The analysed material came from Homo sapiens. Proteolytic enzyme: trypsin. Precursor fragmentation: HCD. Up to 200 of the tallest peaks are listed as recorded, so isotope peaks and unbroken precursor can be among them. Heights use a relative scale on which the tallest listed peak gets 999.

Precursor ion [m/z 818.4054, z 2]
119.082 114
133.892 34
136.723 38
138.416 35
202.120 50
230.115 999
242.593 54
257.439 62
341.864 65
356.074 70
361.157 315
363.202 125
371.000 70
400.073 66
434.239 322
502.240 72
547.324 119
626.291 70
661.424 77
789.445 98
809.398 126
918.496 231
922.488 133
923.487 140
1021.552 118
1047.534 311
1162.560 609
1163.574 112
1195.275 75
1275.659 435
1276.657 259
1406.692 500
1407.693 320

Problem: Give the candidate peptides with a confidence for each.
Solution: TQMLDQ[Deamidated]EELLASTR
ID confidence: 99%
Competing matches: none

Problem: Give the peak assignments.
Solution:
- 230.12: b2
- 1162.56: y10
- 1406.69: y12
- 1275.66: y11
- 434.24: y4
- 1407.69: y12 isotope
- 361.16: b3
- 1047.53: y9
- 1276.66: y11 isotope
- 918.50: y8
- 809.40: parent-H2O²⁺
- 363.20: y3
- 547.32: y5
- 789.45: y7
- 202.12: a2

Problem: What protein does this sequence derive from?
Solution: Kinesin-1 heavy chain (KIF5B, P33176), residues 451 to 464.